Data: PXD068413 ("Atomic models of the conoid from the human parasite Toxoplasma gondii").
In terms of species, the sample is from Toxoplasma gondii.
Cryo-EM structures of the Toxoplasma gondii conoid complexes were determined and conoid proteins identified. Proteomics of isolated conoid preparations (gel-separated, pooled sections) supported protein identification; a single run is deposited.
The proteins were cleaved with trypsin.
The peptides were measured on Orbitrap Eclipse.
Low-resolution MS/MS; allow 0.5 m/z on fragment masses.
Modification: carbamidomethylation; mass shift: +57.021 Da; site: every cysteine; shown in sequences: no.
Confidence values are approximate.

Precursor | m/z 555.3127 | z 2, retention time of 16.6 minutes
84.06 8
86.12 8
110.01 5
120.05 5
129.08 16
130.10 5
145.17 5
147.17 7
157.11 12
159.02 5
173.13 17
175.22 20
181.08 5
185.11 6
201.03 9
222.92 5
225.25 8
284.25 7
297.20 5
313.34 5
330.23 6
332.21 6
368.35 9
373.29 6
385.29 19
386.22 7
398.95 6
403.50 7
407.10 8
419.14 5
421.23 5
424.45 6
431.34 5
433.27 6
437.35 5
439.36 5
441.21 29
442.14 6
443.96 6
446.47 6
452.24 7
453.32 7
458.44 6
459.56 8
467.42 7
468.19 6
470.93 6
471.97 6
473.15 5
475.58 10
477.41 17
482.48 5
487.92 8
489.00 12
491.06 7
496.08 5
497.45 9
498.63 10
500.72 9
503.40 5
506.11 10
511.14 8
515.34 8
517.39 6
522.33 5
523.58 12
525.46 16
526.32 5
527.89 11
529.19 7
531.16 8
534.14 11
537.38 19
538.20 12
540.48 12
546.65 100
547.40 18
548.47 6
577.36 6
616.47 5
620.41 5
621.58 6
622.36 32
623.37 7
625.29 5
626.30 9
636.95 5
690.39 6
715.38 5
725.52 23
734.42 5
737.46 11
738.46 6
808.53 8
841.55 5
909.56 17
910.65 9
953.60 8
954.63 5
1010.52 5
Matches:
#1 RLDVHLSGGR, probability 0.99
Modifications: none; Elemental formula: C46H80N18O14; Monoisotopic mass: 1108.6101 Da; Intensity explained: 28%; Backbone bonds with an ion: 5 of 9; From protein: Small nuclear ribonucleoprotein G (TGME49_314790, A0A125YU70); Species: Toxoplasma gondii; Precursor neutral mass: 1108.611 Da; Residues whose order the peaks leave open: L2-D3, H5-L6, S7-G9
Assigned peaks:
m/z 546.65: precursor-18^2+
m/z 725.52: y7
m/z 175.22: y1
m/z 385.29: b3
m/z 477.41: y9^2+
m/z 129.08: a1
m/z 157.11: y1-18
m/z 368.35: b3-17
m/z 626.30: y6
m/z 86.12: L/I immonium
m/z 953.60: y9
m/z 467.42: b4-17
m/z 110.01: H immonium
m/z 734.42: b6
m/z 954.63: y9 isotope